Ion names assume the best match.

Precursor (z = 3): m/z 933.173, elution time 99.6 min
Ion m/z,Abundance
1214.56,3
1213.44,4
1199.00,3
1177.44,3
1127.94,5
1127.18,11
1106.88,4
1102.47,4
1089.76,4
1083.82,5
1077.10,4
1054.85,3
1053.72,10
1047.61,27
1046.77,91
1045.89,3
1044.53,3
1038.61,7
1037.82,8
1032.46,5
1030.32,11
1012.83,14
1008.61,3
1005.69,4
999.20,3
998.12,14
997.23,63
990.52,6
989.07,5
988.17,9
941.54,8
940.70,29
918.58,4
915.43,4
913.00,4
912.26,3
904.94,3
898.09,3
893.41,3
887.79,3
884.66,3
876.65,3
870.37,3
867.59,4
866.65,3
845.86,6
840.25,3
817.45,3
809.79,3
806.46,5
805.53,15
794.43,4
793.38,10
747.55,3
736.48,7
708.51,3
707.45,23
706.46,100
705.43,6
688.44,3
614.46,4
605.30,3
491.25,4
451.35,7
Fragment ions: y1 at 451.35, b2 at 605.30, y4-18 at 688.44, y4 at 706.46, y4 isotope at 707.45, b4 at 793.38, b4 isotope at 794.43, y5 at 805.53, y5 isotope at 806.46, y6 at 918.58, b14(2+) at 940.70, b15-18(2+) at 988.17, b15(2+) at 997.23, b7 at 1044.53, b16(2+) at 1046.77
Putative IDs: {"[TMTpro]-WNMGPPGGLQEFNFIVPTGK[TMTpro]": "99%"}
Calculated monoisotopic mass: 2796.4918 Da; Share of listed intensity explained: 59%; Backbone bonds with an ion: 7 of 19; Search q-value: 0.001; Organism: Homo sapiens; Precursor neutral mass: 2796.497 Da; Specificity: one end was not made by the enzyme; Stretches of unproven order: W1-N2, M3-G4, P5-G7, G8-F14, P17-G19

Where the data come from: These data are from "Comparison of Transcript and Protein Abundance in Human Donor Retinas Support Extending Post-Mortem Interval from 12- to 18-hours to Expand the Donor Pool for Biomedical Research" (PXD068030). The sample is from Homo sapiens. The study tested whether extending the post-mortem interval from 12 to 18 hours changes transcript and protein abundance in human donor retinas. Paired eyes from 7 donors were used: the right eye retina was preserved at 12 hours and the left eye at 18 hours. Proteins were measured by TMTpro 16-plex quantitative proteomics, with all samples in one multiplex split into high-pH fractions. Sample details: material: retina (macular punch inferior to fovea); mixed in multiplex: post-mortem interval 12 h and 18 h, 7 donors; fraction: high pH fraction 34% acetonitrile. The proteins underwent trypsin digestion. Measured on Orbitrap Eclipse (CID). Fragment m/z values are accurate only to about 0.5.